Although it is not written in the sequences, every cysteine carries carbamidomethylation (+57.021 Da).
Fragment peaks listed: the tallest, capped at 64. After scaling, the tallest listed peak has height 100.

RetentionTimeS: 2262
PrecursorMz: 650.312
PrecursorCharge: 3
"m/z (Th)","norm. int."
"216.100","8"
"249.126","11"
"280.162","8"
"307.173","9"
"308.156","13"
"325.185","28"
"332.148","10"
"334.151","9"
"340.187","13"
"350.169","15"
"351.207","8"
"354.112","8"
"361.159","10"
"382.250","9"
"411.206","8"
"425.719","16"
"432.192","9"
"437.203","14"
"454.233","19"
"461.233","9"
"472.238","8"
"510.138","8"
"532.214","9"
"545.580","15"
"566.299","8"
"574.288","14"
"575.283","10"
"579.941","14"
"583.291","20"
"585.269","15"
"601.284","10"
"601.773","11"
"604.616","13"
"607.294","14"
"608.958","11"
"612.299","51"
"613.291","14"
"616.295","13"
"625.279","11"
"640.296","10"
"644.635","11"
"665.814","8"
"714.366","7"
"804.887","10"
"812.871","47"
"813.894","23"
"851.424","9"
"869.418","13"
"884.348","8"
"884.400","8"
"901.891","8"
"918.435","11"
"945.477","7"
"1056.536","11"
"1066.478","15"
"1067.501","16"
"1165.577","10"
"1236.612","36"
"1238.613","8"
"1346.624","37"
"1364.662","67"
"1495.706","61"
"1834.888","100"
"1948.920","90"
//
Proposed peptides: {"NPIEMQAVTDHFAGSGFK": "confident, 99%"}
PTMs: none | Elemental formula: C86H129N23O27S | Calculated mass: 1947.9149 Da | Explained intensity: 64% | Bonds covered: 11 of 17 | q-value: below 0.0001
Matched peaks: 216.100 int. AGS, 307.173 b3-18, 308.156 b3-17, 325.185 b3, 340.187 int. PIE, 351.207 y3, 425.719 y8(2+), 437.203 b4-17, 454.233 b4, 566.299 y6, 574.288 y11-18(2+), 583.291 y11(2+), 585.269 b5, 612.299 y17(3+), 644.635 p-17(3+), 812.871 y15(2+), 869.418 y16(2+), 1066.478 y10, 1165.577 y11, 1236.612 y12, 1346.624 y13-18, 1364.662 y13, 1495.706 y14, 1834.888 y17, 1948.920 p

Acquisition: The origin of the sample is Brucella abortus. Sample conditions: material: cell lysate; extract: Strep-tag affinity pull-down of MpcA (MagStrep XT beads). The digest was prepared with trypsin. Acquired on timsTOF Pro.